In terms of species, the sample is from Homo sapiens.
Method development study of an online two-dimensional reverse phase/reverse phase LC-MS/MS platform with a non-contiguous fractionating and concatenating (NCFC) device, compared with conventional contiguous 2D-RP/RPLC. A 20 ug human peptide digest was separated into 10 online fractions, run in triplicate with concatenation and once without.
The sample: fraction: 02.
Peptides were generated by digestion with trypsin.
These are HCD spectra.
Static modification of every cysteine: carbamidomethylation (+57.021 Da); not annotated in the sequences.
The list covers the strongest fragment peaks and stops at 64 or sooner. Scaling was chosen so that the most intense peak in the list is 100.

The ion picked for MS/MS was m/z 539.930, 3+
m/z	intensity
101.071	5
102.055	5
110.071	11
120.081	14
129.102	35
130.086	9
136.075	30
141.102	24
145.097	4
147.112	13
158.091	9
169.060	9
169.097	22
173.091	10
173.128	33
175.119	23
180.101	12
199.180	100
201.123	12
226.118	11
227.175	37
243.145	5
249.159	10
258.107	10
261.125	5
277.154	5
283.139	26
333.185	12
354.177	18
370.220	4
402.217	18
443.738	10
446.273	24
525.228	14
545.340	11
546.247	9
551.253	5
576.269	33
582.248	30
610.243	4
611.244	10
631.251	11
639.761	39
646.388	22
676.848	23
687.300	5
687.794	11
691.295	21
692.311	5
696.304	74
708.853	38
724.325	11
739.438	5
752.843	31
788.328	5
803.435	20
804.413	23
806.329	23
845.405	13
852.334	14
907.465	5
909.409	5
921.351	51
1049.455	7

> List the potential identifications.
#1 LLLDNKDDN(+0.98)GGEASR (0.99)

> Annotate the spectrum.
  175.119 y(1)
  333.185 y(3)
  576.269 y(6)
  691.295 y(7)
  806.329 y(8)
  921.351 y(9)
  1049.455 y(10)
  525.228 y(10) 2+
  582.248 y(11) 2+
  639.761 y(12) 2+
  696.304 y(13) 2+
  752.843 y(14) 2+
  227.175 b(2)
  158.091 y(1)-NH3
  788.328 y(8)-H2O
  631.251 y(12)-NH3 2+
  687.300 y(13)-H2O 2+
  687.794 y(13)-NH3 2+
  199.180 a(2)
  243.145 int NK
  258.107 int GEA
  102.055 immonium E

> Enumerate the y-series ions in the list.
y1, y3, y6, y7, y8, y9, y10, y11, y12, y13 and y14.

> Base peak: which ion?
The signal at m/z 199.180 is annotated a(2): the first 2 residues (LL), charge 1+, minus CO.

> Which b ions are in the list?
b2.

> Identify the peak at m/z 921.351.
The peak at m/z 921.351 is the ion y(9), which here means the last 9 residues (DDNGGEASR), charge 1+.